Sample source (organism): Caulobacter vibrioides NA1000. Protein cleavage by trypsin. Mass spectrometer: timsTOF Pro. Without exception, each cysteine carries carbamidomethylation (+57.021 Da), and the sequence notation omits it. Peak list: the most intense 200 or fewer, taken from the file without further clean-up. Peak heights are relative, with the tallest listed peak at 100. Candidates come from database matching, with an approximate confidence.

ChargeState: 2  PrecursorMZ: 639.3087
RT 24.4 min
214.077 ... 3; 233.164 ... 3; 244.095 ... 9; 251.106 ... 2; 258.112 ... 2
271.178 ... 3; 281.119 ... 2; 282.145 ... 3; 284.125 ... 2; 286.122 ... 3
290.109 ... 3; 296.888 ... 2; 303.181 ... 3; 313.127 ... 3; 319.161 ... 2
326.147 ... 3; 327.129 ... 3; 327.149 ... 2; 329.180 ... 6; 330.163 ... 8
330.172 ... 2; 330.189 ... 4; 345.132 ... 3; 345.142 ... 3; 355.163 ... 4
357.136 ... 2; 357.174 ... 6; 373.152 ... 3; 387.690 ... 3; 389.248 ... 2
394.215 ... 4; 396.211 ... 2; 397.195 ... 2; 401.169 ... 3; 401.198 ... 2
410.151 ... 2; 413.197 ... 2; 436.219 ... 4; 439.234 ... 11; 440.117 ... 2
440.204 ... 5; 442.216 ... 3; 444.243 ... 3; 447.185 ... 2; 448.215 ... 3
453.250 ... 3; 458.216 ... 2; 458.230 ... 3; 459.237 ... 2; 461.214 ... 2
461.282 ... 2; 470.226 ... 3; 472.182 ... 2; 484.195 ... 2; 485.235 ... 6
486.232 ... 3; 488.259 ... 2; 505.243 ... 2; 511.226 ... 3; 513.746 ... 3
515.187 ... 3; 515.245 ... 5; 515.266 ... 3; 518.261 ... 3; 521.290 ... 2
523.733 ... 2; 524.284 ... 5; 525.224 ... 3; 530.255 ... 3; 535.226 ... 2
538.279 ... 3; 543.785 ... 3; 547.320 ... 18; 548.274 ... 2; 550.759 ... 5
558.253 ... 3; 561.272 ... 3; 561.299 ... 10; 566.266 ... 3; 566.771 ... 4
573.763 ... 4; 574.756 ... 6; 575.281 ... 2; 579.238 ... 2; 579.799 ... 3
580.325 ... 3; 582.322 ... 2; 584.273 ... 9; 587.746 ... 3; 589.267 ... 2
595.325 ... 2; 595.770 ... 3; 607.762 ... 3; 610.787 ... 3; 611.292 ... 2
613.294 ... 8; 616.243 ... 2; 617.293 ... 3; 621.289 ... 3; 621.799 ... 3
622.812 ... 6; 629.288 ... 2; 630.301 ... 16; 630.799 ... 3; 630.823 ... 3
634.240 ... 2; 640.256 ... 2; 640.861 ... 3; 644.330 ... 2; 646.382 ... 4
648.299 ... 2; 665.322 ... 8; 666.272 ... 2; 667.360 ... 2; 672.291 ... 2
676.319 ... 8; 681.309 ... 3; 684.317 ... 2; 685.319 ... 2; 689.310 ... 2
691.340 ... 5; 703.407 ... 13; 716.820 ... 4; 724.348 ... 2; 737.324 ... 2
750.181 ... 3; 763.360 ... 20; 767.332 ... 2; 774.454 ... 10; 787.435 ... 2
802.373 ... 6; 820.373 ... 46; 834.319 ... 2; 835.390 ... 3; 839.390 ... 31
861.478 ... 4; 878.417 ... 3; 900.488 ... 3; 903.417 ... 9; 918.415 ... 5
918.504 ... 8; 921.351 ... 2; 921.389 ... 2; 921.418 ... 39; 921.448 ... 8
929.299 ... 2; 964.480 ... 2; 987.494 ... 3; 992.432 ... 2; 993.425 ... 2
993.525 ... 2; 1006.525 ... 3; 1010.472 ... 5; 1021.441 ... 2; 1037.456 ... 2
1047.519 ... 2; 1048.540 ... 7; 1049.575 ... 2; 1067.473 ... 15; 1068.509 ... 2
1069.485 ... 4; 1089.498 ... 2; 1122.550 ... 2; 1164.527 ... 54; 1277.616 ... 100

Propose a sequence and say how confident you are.
- GADLTGSDLSDAR, probability 90%

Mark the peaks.
244.10 (b3), 329.18 (a4), 330.16 (DLT internal), 357.17 (b4), 440.20 (b5-H2O), 448.22 (y4), 458.23 (b5), 461.21 (y9 2+), 515.25 (b6), 561.30 (y5), 566.27 (y11-H2O 2+), 566.77 (y11-H2O 2+ iso1), 575.28 (y11 2+), 584.27 (b7-H2O), 610.79 (y12 2+), 611.29 (y12 2+ iso1), 630.30 (parent-H2O 2+), 630.80 (parent-H2O 2+ iso1), 676.32 (y6), 763.36 (y7), 802.37 (y8-H2O), 820.37 (y8), 903.42 (y9-H2O), 921.42 (y9)

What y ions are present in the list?
y4, y5, y6, y7, y8, y9, y11 and y12.

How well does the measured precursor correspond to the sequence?
Calc. m/z 639.3020, error +10.4 ppm.

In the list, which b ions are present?
b3, b4, b5 and b6.